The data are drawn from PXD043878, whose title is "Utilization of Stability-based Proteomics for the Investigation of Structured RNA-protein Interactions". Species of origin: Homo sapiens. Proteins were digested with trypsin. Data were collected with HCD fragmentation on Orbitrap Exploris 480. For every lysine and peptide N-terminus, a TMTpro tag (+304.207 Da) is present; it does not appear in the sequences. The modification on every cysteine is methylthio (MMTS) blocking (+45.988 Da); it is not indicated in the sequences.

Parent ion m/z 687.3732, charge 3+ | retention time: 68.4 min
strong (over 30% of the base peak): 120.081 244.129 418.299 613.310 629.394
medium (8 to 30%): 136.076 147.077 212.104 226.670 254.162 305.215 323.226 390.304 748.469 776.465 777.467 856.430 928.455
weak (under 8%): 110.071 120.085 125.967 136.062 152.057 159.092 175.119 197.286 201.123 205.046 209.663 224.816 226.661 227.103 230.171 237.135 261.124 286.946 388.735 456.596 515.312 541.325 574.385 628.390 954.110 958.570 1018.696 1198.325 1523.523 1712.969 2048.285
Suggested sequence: LPNFLSVEPRPFDPQ 90%
Formula: C90[13C]7H147N21[15N]2O26 | Calculated monoisotopic mass: 2059.1063 Da | Error: -4.1 ppm | Bond coverage: 6 of 14 | Protein's organism: Homo sapiens | Neutral mass: 2059.098 Da | Cleavage: one end was not made by the enzyme | Residues whose order the peaks leave open: P2-N3, L5-E8, P9-D13
Fragment annotation:
m/z 120.081: imm F
m/z 147.077: y1
m/z 201.123: int. LS
m/z 212.104: int. PN
m/z 227.103: y2-NH3
m/z 244.129: y2
m/z 254.162: int. PR
m/z 305.215: cleaved tag
m/z 390.304: a1
m/z 418.299: b1
m/z 613.310: int. PRPFD
m/z 629.394: b3
m/z 748.469: a4
m/z 776.465: b4
m/z 856.430: y7
m/z 958.570: b6-H2O